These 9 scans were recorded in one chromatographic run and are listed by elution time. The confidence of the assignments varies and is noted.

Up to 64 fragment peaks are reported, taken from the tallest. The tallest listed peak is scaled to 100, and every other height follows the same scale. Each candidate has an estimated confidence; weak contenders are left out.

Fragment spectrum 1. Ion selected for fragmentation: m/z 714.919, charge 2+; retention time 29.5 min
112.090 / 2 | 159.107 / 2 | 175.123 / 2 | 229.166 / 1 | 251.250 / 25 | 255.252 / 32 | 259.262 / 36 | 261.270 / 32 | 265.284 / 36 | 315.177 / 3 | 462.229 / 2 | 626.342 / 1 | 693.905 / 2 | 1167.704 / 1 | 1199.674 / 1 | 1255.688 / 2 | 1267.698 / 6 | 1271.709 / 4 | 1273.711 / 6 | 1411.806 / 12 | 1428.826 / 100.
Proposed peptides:
1) (+304.21)-K(+304.21)TEAESR | 90%
Modified residues: a TMTpro tag on the N-terminus and a TMTpro tag on K1 | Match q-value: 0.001 | From protein: Acetyl-CoA acetyltransferase, cytosolic (LOC100760000, G3HGP4) | Taxon: Cricetulus griseus
Fragment annotation: 462.229 [y4], 1167.704 [b5], 1428.826 [parent]

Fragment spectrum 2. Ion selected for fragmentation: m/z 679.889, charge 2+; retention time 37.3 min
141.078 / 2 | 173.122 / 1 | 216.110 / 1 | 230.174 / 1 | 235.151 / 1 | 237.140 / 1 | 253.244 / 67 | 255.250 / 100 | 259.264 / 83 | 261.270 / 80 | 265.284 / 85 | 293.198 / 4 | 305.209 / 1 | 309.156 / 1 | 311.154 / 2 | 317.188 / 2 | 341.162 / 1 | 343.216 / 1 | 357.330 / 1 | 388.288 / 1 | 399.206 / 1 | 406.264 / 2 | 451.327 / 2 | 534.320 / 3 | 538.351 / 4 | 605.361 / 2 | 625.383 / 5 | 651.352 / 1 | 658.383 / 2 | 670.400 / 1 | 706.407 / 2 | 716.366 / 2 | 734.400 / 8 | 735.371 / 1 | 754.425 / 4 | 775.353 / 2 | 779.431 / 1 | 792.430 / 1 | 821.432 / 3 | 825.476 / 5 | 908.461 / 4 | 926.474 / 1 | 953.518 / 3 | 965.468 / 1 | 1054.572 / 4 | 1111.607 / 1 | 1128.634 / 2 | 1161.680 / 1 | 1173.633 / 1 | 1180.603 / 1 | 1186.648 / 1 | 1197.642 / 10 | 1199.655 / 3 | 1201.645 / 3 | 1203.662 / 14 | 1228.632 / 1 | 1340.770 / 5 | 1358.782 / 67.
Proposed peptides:
1) (+304.21)-TQAESSK(+304.21) | 90%
Modified residues: a TMTpro tag on the N-terminus and a TMTpro tag on K7 | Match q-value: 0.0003
Fragment annotation: 406.264 [b1], 534.320 [b2], 538.351 [y2], 605.361 [b3], 625.383 [y3], 706.407 [a4], 734.400 [b4], 754.425 [y4], 821.432 [b5], 908.461 [b6], 953.518 [y6], 1358.782 [parent]

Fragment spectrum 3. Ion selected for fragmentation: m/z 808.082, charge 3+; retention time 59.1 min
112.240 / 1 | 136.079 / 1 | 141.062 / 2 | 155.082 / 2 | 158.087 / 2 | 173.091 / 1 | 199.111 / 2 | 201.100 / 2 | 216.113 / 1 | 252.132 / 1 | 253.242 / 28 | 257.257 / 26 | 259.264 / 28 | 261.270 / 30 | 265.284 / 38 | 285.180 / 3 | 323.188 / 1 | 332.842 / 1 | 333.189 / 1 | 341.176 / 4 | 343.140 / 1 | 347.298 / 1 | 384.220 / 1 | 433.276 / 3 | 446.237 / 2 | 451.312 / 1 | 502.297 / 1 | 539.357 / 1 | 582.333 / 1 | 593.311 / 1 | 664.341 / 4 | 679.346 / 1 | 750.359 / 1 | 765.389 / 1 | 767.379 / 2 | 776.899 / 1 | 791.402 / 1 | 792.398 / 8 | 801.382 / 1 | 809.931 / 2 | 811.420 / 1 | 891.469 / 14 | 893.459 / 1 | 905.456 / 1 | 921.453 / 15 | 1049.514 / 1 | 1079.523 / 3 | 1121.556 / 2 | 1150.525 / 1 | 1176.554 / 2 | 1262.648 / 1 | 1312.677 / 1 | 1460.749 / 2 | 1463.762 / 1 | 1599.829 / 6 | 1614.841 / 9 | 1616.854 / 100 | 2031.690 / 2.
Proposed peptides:
1) (+304.21)-QC(+57.02)AQVPTAAAAQPSAAHGPER | 90%
Modified residues: a TMTpro tag on the N-terminus and carbamidomethylation on C2 | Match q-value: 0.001 | From protein: BAG family molecular chaperone regulator 3 (Bag3, G3ICC2) | Taxon: Cricetulus griseus
Fragment annotation: 433.276 [b1], 593.311 [b2], 664.341 [b3], 792.398 [b4], 891.469 [b5], 921.453 [y9], 1049.514 [y10]

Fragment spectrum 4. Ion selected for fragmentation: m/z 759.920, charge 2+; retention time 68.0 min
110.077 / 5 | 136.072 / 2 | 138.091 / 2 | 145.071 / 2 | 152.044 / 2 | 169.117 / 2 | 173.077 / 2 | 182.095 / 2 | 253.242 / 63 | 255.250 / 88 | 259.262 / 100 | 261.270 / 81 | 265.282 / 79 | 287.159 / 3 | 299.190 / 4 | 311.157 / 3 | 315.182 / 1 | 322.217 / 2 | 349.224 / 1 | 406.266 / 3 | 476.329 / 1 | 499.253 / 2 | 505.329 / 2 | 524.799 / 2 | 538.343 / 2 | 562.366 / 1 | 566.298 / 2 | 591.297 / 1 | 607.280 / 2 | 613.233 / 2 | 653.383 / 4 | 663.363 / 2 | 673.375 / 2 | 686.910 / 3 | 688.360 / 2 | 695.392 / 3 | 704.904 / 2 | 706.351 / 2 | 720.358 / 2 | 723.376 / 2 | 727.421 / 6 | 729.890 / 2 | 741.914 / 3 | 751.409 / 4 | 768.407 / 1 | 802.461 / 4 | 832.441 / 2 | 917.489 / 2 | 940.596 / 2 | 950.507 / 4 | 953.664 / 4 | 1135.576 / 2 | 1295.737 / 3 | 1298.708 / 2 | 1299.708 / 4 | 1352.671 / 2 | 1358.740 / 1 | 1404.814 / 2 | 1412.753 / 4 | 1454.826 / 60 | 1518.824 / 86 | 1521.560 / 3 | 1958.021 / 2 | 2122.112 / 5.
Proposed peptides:
1) (+304.21)-TVM(+15.99)VDDSK(+304.21) | 90%
Modified residues: a TMTpro tag on the N-terminus, oxidation on M3 and a TMTpro tag on K8 | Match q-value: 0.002
Fragment annotation: 406.266 [b1], 499.253 [y6-NH3^2], 505.329 [b2], 538.343 [y2], 653.383 [y3], 751.409 [parent-NH3^2], 768.407 [y4], 802.461 [b5-CH4SO], 917.489 [b6-CH4SO], 950.507 [y6-CH4SO]

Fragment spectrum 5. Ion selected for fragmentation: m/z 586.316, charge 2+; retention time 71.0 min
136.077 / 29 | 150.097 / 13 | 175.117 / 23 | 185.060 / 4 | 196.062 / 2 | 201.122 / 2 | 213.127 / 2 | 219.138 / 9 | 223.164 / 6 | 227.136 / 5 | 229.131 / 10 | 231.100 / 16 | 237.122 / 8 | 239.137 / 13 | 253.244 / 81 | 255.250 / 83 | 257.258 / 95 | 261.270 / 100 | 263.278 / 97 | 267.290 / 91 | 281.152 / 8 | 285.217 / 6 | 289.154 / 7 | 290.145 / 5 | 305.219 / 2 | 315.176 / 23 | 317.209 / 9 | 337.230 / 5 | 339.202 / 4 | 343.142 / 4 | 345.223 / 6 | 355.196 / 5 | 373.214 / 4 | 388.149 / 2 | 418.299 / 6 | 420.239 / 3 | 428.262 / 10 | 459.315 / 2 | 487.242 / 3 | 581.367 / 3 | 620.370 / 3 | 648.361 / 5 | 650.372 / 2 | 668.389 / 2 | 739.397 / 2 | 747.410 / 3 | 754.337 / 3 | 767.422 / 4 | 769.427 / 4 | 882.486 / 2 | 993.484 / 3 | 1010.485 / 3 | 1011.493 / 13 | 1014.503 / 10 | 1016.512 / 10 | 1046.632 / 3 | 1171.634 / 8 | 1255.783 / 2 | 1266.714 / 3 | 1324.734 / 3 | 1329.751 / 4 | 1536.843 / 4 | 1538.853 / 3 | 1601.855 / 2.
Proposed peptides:
1) (+304.21)-LYSVDDR | 90%
Modified residues: a TMTpro tag on the N-terminus | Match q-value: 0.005 | From protein: Calcium activated nucleotidase 1 (Cant1, A0A8C2MGA9) | Taxon: Cricetulus griseus
Fragment annotation: 136.077 [imm. Y], 175.117 [y1], 290.145 [y2], 388.149 [y3-NH3], 418.299 [b1], 581.367 [b2], 650.372 [b3-H2O], 668.389 [b3], 754.337 [y6], 882.486 [b5]

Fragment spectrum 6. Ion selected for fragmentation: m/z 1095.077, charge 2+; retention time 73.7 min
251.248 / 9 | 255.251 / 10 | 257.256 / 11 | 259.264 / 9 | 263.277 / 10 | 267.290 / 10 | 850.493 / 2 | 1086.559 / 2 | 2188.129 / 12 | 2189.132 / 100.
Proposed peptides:
1) (+304.21)-QDSINAYNEPNSTK(+304.21) | 60%
Fragment annotation: 850.493 [y5], 1086.559 [parent-NH3^2], 2189.132 [parent]

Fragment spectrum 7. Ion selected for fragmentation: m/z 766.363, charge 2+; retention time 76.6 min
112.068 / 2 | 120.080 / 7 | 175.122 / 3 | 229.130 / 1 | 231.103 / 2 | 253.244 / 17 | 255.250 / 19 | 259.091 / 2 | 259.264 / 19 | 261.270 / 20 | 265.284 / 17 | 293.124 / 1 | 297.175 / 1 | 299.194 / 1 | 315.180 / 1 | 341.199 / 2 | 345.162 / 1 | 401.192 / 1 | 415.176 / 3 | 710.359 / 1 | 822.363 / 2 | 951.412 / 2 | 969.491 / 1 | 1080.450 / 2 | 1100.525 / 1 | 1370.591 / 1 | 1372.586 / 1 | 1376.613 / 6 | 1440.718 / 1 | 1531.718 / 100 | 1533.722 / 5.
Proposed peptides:
1) (+304.21)-FEEASTMPC(+57.02)R | 90%
Modified residues: a TMTpro tag on the N-terminus and carbamidomethylation on C9 | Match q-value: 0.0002
Fragment annotation: 120.080 [imm. F], 175.122 [y1], 415.176 [y3-NH3], 710.359 [b3], 822.363 [y7], 951.412 [y8], 969.491 [b6], 1080.450 [y9], 1100.525 [b7], 1531.718 [parent]

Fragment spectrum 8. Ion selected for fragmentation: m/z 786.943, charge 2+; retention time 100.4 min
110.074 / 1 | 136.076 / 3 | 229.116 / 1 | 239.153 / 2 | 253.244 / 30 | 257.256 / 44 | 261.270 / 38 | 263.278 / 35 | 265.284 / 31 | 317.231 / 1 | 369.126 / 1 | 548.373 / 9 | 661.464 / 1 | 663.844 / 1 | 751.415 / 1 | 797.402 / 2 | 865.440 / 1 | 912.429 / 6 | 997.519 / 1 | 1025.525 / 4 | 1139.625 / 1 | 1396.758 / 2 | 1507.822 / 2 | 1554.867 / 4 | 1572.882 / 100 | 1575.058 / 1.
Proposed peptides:
1) (+304.21)-ETFDDLPK(+304.21) | 90%
Modified residues: a TMTpro tag on the N-terminus and a TMTpro tag on K8 | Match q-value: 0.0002
Fragment annotation: 548.373 [y2], 661.464 [y3], 797.402 [b4], 912.429 [b5], 997.519 [a6], 1025.525 [b6], 1139.625 [y7], 1572.882 [parent]

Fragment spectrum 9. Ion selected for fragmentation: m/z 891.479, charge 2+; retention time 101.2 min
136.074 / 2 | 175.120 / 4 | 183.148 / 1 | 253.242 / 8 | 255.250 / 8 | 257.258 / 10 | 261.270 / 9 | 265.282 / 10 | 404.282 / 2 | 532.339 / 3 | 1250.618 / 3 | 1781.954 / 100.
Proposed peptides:
1) (+304.21)-VQPIYGGTNEIMR | 90%
Modified residues: a TMTpro tag on the N-terminus | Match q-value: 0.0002 | From protein: Long-chain specific acyl-CoA dehydrogenase, mitochondrial (Acadl, A0A061IJV6) | Taxon: Cricetulus griseus
Fragment annotation: 136.074 [imm. Y], 175.120 [y1], 404.282 [b1], 532.339 [b2], 1250.618 [y11], 1781.954 [parent]

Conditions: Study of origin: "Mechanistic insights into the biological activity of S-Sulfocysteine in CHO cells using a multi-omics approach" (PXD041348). Sample species: Cricetulus griseus. Cell pellets lysed in RIPA, reduced/alkylated, on-bead trypsin digestion (KingFisher), TMTpro 16plex labeling, mixed, high-pH reversed-phase fractionation; nanoLC on Aurora C18 column with timsTOF Pro in DDA-PASEF positive mode. The sample: run type: fraction series; strain: CHO-K1 GS; material: cells; extract: tryptic peptides, high pH reversed-phase fraction; fraction: fraction 2. Protease used: trypsin. Mass spectrometer used: timsTOF Pro.